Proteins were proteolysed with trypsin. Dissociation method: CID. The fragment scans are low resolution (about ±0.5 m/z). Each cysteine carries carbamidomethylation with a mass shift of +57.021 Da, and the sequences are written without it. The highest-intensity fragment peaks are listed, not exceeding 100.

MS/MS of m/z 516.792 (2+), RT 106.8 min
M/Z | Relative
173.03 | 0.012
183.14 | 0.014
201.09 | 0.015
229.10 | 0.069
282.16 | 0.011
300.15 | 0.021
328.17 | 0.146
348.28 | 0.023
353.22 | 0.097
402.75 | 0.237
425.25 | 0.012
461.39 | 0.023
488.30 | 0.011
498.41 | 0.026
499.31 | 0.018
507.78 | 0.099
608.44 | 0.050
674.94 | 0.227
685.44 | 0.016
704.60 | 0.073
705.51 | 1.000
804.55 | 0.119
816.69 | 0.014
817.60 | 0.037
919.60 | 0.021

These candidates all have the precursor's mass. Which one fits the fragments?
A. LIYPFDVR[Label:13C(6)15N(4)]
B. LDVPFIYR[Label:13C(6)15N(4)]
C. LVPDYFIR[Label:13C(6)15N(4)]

LDVPFIYR[Label:13C(6)15N(4)] (B).

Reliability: 0.99
Fragment matches: b2+ = 229.10, a3+ = 300.15, b3+ = 328.17, y2+ = 348.28, y5++ = 353.22, y6++ = 402.75, b4+ = 425.25, y3+ = 461.39, precursor-H2O++ = 507.78, y4+ = 608.44, b6+ = 685.44, y5+ = 705.51, y6+ = 804.55, y7+ = 919.60